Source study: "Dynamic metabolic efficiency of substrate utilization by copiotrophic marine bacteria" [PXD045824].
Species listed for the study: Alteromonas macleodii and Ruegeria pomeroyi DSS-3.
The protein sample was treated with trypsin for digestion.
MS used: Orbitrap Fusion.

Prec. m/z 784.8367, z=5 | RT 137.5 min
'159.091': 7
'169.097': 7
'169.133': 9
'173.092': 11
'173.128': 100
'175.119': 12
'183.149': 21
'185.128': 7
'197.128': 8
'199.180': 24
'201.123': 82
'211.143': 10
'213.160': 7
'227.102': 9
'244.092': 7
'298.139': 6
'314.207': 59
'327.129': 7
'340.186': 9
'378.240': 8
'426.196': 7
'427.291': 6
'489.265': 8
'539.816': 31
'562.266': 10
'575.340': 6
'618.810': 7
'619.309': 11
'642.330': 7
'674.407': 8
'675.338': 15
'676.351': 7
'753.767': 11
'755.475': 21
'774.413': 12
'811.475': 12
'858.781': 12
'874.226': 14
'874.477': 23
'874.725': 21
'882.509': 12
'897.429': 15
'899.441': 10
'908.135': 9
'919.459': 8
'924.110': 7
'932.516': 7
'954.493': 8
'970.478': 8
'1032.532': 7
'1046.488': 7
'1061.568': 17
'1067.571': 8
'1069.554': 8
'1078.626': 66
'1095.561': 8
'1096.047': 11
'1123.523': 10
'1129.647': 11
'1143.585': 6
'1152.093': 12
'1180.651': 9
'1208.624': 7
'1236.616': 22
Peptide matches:
1) TVLIPAENEKDLPEIPDNVKEGLTIIPVAHVSEVLK: 90%
Error: -2.2 ppm; Bonds covered: 9 of 35; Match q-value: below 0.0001; Protein match: Lon protease (lon, Q5LQ83); Location: 730-765; Measured neutral mass: 3919.147 Da; Residues the ladder does not order: T1-V2, P5-I15, P16-I26, P27-V28, S32-K36
Peak labels:
  575.34 y5+
  674.41 y6+
  811.48 y7+
  882.51 y8+
  1078.63 y10+
  539.82 y10++
  1129.65 y21++
  201.12 b2+
  314.21 b3+
  427.29 b4+
  173.13 a2+
  169.10 internal PA
  169.13 internal PV-CO
  183.15 internal IP-CO
  197.13 internal PV
  211.14 internal IP
  213.16 internal VL
  227.10 internal PE
  244.09 internal EN
  298.14 internal PAE
  327.13 internal PDN
  340.19 internal LPE
  426.20 internal PDNV